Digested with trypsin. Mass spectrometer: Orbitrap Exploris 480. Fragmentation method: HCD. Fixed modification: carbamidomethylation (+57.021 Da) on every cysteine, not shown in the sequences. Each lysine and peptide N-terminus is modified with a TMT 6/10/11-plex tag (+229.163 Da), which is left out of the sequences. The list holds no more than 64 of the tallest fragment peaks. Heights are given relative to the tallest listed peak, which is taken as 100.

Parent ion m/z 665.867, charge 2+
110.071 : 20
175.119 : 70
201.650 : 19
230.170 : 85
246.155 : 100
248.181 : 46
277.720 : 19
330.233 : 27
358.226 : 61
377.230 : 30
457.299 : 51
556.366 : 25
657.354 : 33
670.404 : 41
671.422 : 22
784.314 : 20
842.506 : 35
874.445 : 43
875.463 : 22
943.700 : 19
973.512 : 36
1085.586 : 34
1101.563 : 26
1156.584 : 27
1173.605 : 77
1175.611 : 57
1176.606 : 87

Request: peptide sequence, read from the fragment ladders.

The neutral mass of the precursor (m/z 665.867, 2+) is 1329.719 Da.

Reading the y ions from the C-terminus, with water plus a proton (19.018) as the start:
y1 175.119: +156.101 = R
y2 246.155: +71.036 = A
y ion 874.445: +628.290 = a stretch that the mass alone does not identify
y ion 973.512: +99.067 = V
Gap from the last y ion to MH+: 357.21 = Q with the terminal +229.16

Reading from the N-terminal end, the b series starts at a proton (1.007):
b1 358.226: +357.219 = Q with the terminal +229.16
b2 457.299: +99.073 = V
b3 556.366: +99.067 = V
b4 670.404: +114.038 = N
b6 842.506: +172.102 = maybe A + T; order not shown
b8 1085.586: +243.080 = maybe D + Q, or E + N; order not shown
The gap from the last b ion to the whole peptide (MH+, less water) is 227.13, which corresponds to maybe A + R, or L/I + N, or Q + V; order not shown

Together the steps give QVVN[gap 172.102][gap 243.080]AR, with each open stretch written as its mass.

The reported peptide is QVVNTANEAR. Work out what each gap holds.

TA weighs 172.085, for the gap of 172.102.
NE weighs 243.086, for the gap of 243.080.
Calculated mass 1329.720 Da; observed 1329.719 Da.

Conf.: 0.99
Explained peaks: 246.155: y2; 230.170: cleaved tag; 175.119: y1; 358.226: b1; 457.299: b2; 874.445: y8; 670.404: b4; 973.512: y9; 842.506: b6; 1085.586: b8; 657.354: prec-NH3(2+); 330.233: a1; 556.366: b3